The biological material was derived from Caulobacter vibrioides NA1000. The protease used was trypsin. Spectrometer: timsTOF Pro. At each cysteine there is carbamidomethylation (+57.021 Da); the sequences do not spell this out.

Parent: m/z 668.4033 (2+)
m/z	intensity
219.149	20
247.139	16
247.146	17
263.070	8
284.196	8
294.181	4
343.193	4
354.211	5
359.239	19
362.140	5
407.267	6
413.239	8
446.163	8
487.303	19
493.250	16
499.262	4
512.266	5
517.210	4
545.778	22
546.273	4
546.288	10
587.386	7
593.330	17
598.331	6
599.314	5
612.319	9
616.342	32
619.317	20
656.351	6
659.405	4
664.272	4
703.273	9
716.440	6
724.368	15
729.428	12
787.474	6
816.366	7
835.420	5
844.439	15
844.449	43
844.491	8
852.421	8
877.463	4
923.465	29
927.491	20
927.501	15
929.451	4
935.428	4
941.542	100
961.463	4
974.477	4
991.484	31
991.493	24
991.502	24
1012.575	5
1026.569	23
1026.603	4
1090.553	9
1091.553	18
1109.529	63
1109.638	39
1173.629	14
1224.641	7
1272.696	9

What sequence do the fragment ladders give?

Precursor m/z 668.4033 at 2+ works out to 1334.792 Da neutral mass.

The y ions, taken from the C-terminus, build up from water plus a proton (19.018):
y? 587.386: +568.368 = a stretch of undetermined residues
y? 716.440: +129.054 = E
y? 787.474: +71.034 = A
y? 844.491: +57.017 = G
y? 941.542: +97.051 = P
y? 1012.575: +71.033 = A
y? 1109.638: +97.063 = P
Last y ion to MH+: 226.16 = maybe L/I + L/I

From these steps alone: [226.16]PAPGAE[568.368].

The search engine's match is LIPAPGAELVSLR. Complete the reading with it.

226.16 = LI (calculated 226.168)
568.368 = LVSLR (calculated 568.370)
Its calculated mass is 1334.792 Da, and the precursor gives 1334.792.

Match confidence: 0.99
Interpreted peaks:
* 587.386 = y5
* 659.405 = parent-H2O^2
* 716.440 = y6
* 787.474 = y7
* 844.491 = y8
* 941.542 = y9
* 1012.575 = y10
* 1109.638 = y11
Looks chimeric with: LIGEAQMGELFK (2+), giving b3 284.196, y2 294.181, y3 407.267, b4 413.239, y5 593.330, y6 724.368, y8 923.465, y10 1109.529